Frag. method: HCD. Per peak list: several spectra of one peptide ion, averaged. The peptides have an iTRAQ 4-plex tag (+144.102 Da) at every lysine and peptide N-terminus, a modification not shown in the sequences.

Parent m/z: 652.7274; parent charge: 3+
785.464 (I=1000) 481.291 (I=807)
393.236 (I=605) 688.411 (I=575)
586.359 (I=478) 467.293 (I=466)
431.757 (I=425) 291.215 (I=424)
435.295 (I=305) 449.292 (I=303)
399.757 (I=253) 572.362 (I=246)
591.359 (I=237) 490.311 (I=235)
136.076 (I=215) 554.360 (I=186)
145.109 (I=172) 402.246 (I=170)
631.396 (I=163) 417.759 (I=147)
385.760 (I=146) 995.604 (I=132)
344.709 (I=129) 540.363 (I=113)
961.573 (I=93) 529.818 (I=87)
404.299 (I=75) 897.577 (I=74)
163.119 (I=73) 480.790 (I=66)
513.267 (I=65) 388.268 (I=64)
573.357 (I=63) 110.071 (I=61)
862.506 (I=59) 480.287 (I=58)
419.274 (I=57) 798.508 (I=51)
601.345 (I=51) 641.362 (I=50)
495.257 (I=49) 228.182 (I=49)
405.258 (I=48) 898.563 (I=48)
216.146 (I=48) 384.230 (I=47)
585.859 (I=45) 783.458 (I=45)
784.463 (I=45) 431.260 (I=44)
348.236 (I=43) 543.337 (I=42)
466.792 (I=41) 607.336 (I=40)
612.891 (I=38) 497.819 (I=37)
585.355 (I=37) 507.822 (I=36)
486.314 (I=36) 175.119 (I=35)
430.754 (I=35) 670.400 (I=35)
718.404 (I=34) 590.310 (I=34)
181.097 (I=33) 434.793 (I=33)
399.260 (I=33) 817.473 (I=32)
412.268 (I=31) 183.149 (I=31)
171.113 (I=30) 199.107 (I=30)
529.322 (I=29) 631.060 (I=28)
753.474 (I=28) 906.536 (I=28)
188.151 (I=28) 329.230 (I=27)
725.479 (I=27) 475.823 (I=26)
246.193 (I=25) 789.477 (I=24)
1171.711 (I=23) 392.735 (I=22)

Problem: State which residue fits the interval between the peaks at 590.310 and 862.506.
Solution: gap=272.196; residue=lysine (K) with an iTRAQ 4-plex tag; residue mass=272.197

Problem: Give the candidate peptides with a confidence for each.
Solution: ALM[Oxidation]NKVPLPPTAQK, high, 99%

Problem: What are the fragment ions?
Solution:
y6 785.46
b6 2+ 481.29
y6 2+ 393.24
y5 688.41
b8 2+ 586.36
b5 2+ 431.76
y1 291.22
y4 591.36
y3 490.31
cleaved tag 145.11
y2-NH3 402.25
parent-CH4SO 3+ 631.40
y8 995.60
y5 2+ 344.71
b6 961.57
b7 2+ 529.82
b6-CH4SO 897.58
b5 862.51
y2 419.27
b5-CH4SO 798.51
internal PPTAQ 495.26
b1 216.15
y6-H2O 2+ 384.23
internal NKV 486.31
y5-H2O 670.40
b4 590.31
internal PT-H2O 181.10
b3-CH4SO 412.27
internal PT-CO 171.11
internal PT 199.11
a1 188.15
b2 329.23
b8 1171.71

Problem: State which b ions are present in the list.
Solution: b1, b2, b4, b5, b6, b7 and b8.

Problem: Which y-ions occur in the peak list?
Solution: y1, y2, y3, y4, y5, y6 and y8.